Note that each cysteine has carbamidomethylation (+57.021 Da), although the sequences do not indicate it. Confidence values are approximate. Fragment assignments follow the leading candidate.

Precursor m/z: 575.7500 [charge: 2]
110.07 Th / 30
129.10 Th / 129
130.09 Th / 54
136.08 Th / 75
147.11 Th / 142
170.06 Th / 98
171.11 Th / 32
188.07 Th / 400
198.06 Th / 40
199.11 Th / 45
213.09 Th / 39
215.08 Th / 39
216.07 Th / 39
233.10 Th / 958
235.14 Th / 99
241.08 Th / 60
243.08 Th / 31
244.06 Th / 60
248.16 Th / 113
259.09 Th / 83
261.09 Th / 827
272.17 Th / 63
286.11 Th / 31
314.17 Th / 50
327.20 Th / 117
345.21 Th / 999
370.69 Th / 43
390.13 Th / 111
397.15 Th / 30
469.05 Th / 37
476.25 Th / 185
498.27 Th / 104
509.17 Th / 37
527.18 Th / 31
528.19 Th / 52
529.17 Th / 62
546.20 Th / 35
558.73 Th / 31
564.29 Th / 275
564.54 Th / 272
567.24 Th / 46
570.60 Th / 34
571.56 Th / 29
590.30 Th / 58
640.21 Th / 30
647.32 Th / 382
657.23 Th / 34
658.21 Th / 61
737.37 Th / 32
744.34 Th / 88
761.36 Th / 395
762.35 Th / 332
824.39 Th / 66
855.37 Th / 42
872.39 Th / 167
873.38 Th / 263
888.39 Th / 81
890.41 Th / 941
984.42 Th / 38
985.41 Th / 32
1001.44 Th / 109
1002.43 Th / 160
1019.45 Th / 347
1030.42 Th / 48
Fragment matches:
147.11  y1+
248.16  y2+
345.21  y3+
476.25  y4+
590.30  y5+
647.32  y6+
761.36  y7+
890.41  y8+
1019.45  y9+
261.09  b2+
390.13  b3+
129.10  y1-H2O+
130.09  y1-NH3+
327.20  y3-H2O+
744.34  y7-NH3+
872.39  y8-H2O+
873.38  y8-NH3+
1001.44  y9-H2O+
1002.43  y9-NH3+
243.08  b2-H2O+
657.23  b6-H2O+
658.21  b6-NH3+
233.10  a2+
567.24  p-NH3++
171.11  int(PT-CO)
199.11  int(PT)
241.08  int(EE-H2O)
259.09  int(EE)
286.11  int(NGN)
Hits:
1. MEENGNMPTK: strong, 90%
Mods: none
Elemental formula: C45H75N13O18S2
Monoisotopic mass: 1149.4794 Da
Error: +5.2 ppm
Explained intensity: 71%
Species: Homo sapiens
Order not shown by the fragments: none

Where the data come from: Biological source: Homo sapiens. Peptides were produced with trypsin as the protease. Fragmentation was done with HCD.